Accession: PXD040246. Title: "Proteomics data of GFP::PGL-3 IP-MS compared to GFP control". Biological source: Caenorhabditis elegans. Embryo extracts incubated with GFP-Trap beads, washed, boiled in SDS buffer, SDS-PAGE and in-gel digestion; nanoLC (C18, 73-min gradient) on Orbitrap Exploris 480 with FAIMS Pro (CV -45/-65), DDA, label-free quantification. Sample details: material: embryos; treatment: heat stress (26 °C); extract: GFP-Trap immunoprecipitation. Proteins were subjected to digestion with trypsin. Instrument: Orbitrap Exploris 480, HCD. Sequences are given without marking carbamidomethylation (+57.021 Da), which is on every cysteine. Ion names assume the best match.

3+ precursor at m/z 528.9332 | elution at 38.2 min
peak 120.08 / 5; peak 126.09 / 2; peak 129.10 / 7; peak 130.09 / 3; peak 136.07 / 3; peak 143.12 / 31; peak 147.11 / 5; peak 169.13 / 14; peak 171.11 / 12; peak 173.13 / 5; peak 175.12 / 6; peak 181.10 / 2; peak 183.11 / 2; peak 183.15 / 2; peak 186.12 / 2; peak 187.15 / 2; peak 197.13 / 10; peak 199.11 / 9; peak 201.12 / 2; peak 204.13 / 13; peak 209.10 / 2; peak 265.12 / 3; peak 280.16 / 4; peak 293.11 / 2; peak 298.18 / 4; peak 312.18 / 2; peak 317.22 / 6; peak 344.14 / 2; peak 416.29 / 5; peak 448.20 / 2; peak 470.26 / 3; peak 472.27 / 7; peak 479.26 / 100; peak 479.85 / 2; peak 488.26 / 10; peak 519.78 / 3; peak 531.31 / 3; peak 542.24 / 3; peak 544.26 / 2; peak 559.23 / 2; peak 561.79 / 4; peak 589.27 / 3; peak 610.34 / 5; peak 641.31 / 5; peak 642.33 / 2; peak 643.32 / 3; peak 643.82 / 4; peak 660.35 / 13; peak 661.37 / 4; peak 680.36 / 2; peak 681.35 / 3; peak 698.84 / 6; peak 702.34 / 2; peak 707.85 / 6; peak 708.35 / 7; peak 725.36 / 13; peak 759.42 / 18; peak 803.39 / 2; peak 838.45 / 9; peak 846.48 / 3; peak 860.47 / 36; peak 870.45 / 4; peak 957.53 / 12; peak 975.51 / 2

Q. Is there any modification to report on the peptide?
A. Yes, it has deamidation on N8.

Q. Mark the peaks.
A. 175.12 -> y1 +R, 312.18 -> y2 +H, 610.34 -> y5 +GQI, 725.36 -> y6 +N(+0.98), 838.45 -> y7 +L, 975.51 -> y8 +H, 488.26 -> y8^2+, 561.79 -> y9^2+ +F, 643.32 -> y10^2+ +Y, 707.85 -> y11^2+ +E, 171.11 -> b2 +GL, 708.35 -> y6-17, 698.84 -> y11-18^2+, 143.12 -> a2, 120.08 -> F immonium, 136.07 -> Y immonium, 643.82 -> y10^2+ isotope

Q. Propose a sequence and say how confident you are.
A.
  GLEYFHLN(+0.98)GQIHR 98%